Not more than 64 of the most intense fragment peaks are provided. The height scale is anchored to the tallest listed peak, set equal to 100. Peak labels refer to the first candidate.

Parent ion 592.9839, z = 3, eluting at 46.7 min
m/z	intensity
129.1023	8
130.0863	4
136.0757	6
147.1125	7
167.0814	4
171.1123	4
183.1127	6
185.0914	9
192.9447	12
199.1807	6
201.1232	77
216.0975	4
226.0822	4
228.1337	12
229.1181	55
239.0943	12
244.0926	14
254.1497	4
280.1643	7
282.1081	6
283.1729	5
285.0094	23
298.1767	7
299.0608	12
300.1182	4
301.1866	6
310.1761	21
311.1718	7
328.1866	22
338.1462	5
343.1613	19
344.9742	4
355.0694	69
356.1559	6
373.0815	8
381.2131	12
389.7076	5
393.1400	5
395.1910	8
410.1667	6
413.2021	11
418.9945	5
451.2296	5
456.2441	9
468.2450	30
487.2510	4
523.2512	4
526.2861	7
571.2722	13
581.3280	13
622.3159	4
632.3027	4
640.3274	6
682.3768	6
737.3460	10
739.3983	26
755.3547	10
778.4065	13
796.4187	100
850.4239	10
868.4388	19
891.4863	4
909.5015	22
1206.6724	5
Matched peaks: 147.1125 -> y1 +K, 310.1761 -> y2 +Y, 381.2131 -> y3 +A, 468.2450 -> y4 +S, 581.3280 -> y5 +I, 682.3768 -> y6 +T, 739.3983 -> y7 +G, 796.4187 -> y8 +G, 909.5015 -> y9 +L, 1206.6724 -> y12 +PSL, 229.1181 -> b2 +DL, 328.1866 -> b3 +V, 456.2441 -> b4 +Q, 571.2722 -> b5 +D, 755.3547 -> b7 +PS, 868.4388 -> b8 +L, 129.1023 -> y1-H2O, 130.0863 -> y1-NH3, 778.4065 -> y8-H2O, 389.7076 -> y8-H2O(2+), 891.4863 -> y9-H2O, 737.3460 -> b7-H2O, 850.4239 -> b8-H2O, 201.1232 -> a2, 167.0814 -> int. PS-H2O, 171.1123 -> int. LG, 185.0914 -> int. PS, 216.0975 -> int. GGT, 228.1337 -> int. VQ, 244.0926 -> int. QD, 280.1643 -> int. PSL-H2O, 282.1081 -> int. DPS-H2O, 298.1767 -> int. PSL, 300.1182 -> int. DPS, 343.1613 -> int. VQD, 413.2021 -> int. DPSL, 136.0757 -> imm. Y
Candidate peptides:
#1 DLVQDPSLLGGTISAYK [99%]
Elemental formula: C79H129N19O27 | Calculated monoisotopic mass: 1775.9305 Da | Mass error: -0.4 ppm | Share of listed intensity explained: 71% | Protein match: Gephyrin (GPHN, Q9NQX3)

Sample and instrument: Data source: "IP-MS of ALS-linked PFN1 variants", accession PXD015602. The analysed material came from Homo sapiens. Proteins were subjected to digestion with trypsin. Instrument and fragmentation method: Q Exactive, HCD.